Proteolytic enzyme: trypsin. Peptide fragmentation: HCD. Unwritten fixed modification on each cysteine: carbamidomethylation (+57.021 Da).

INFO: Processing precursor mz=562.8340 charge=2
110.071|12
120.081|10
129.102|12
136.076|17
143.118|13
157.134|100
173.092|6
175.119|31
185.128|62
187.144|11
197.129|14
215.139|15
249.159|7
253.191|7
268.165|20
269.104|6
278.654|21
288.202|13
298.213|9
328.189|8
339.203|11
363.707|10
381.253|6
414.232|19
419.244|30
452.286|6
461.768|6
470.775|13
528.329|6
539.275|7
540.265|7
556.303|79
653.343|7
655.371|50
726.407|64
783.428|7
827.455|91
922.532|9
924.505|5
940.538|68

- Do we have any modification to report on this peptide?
  None to report.

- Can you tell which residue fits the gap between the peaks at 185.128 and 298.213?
  gap=113.085; residue=leucine or isoleucine (L/I); residue mass=113.084

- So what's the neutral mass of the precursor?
  Using (m/z − 1.00728) × 2, the mass is 1123.653 Da.

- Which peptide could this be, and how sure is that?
  - AILTAVHMIR (confidence 99%)

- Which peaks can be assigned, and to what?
  157.13	a2
827.46	y7
556.30	y4
940.54	y8
726.41	y6
185.13	b2
655.37	y5
175.12	y1
419.24	y3
414.23	y7++
215.14	LT internal
197.13	LT-H2O internal
470.78	y8++
288.20	y2
110.07	immonium H
187.14	LT-CO internal
363.71	y6++
922.53	y8-H2O
298.21	b3
328.19	y5++
539.28	y4-NH3
381.25	b4-H2O
173.09	TA internal
452.29	b5-H2O
269.10	HM internal
461.77	y8-H2O++